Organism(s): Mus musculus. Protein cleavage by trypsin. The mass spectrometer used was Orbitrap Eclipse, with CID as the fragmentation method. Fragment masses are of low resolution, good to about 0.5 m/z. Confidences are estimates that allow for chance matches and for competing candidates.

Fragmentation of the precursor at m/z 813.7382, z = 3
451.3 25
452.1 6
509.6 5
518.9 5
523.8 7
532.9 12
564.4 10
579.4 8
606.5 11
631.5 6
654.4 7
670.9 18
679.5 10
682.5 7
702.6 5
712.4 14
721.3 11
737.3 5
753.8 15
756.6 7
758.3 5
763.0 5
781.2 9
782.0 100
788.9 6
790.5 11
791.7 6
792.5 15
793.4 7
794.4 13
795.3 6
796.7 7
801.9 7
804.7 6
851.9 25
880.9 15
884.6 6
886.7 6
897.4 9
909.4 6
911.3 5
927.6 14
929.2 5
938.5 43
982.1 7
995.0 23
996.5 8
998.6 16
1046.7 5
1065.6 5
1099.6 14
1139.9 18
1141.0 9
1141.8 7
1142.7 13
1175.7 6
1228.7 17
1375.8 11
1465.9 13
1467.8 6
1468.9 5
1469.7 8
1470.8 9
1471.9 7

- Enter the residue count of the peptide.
  The peptide is 16 residues long.

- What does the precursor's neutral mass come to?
  From (m/z − 1.00728) × 3 we get 2438.193 Da.

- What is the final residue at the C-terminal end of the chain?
  K = lysine.

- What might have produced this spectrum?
  (+304.21)-AYDATTHFETTCDDIK(+304.21) [near certain]

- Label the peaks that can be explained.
  y1	451.3
y1 iso1	452.1
b7(2+)	532.9
y2	564.4
b8(2+)	606.5
b3	654.4
b9(2+)	670.9
y3	679.5
b10-H2O(2+)	712.4
b10(2+)	721.3
b11-H2O(2+)	763.0
y4	794.4
y4 iso1	795.3
b13(2+)	880.9
y13-H2O(2+)	884.6
y5	897.4
b6	927.6
b14(2+)	938.5
b15(2+)	995.0
y6	998.6
y7	1099.6
y8	1228.7
y9	1375.8